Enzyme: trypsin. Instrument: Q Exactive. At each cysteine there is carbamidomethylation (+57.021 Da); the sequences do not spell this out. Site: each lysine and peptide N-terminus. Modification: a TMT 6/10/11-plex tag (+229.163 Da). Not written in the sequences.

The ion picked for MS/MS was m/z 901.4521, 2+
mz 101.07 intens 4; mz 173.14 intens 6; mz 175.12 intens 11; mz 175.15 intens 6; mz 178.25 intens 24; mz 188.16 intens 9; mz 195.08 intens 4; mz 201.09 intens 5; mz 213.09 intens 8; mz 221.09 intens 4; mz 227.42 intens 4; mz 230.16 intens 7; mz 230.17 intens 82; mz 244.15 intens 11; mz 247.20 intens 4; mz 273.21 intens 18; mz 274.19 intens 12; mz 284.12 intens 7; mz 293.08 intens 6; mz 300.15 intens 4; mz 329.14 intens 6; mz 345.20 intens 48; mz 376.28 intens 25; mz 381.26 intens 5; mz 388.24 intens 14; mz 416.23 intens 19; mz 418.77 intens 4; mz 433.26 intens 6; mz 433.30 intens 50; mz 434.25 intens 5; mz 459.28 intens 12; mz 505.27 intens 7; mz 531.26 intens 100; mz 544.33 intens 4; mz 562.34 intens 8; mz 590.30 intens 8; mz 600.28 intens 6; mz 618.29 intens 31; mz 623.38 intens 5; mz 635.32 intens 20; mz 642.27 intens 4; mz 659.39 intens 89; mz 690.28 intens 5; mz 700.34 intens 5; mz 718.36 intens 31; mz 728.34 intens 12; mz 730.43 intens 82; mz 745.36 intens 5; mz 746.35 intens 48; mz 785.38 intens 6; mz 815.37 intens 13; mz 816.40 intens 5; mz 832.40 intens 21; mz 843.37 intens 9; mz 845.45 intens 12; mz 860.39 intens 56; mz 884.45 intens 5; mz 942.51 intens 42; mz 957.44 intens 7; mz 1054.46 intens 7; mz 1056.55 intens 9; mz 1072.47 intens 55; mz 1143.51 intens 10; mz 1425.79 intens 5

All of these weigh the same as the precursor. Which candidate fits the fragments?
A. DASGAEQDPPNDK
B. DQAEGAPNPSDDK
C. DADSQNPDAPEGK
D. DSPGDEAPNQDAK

(C)
b and y ions matched to peaks: 3 for A, 2 for B, 17 for C and 3 for D.

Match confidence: high
What each peak is:
y(1) 376.28
y(2) 433.30
y(3) 562.34
y(4) 659.39
y(5) 730.43
y(6) 845.45
y(7) 942.51
y(8) 1056.55
b(1) 345.20
b(2) 416.23
b(3) 531.26
b(4) 618.29
b(5) 746.35
b(6) 860.39
b(7) 957.44
b(8) 1072.47
b(9) 1143.51
y(3)-H2O 544.33
b(4)-H2O 600.28
b(5)-H2O 728.34
b(6)-NH3 843.37
b(8)-H2O 1054.46
a(2) 388.24
a(4) 590.30
a(5) 718.36
a(6) 832.40
internal PD 213.09
internal PDA 284.12
imm Q 101.07
tag ion 230.17